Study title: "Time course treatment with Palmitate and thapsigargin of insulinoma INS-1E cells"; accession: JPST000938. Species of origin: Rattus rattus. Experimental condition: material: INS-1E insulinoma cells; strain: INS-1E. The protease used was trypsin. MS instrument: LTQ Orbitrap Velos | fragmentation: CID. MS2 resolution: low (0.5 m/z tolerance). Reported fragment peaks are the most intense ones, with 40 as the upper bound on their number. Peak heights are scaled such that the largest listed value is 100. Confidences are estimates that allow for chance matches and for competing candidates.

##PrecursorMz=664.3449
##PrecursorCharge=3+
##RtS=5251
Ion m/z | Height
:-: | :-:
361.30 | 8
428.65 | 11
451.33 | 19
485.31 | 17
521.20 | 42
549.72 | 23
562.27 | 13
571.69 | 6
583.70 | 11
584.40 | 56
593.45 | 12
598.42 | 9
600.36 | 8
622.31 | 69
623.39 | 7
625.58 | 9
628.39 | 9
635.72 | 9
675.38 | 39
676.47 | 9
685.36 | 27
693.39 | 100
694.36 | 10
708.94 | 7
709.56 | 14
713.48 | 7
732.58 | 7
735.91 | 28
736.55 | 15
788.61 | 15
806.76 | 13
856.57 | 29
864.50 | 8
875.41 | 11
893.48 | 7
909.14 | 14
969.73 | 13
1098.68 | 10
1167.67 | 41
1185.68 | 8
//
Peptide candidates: {"(itraq8)-SVAFFLESIATC(cam)DAR": "99%"}
Chemical formula: C81[13C]7H139N22[15N]O27S
Backbone bonds with an ion: 11 of 14
Protein match: DNA-dependent protein kinase catalytic subunit (Prkdc, D3ZTN0)
Residues: 1292-1306
What each peak is: y3+ 361.30, y4+ 521.20, y5+ 622.31, y6+ 693.39, y8+ 893.48, b3+ 562.27, b4+ 709.56, b5+ 856.57, b6+ 969.73, b7+ 1098.68, b7++ 549.72, b8+ 1185.68, b8++ 593.45, b10++ 685.36, b11++ 735.91, b14++ 909.14, y6-H2O+ 675.38, b8-H2O+ 1167.67, b8-H2O++ 584.40, b13-H2O++ 864.50, y5+ M+1 623.39, y6-H2O+ M+1 676.47, y6+ M+1 694.36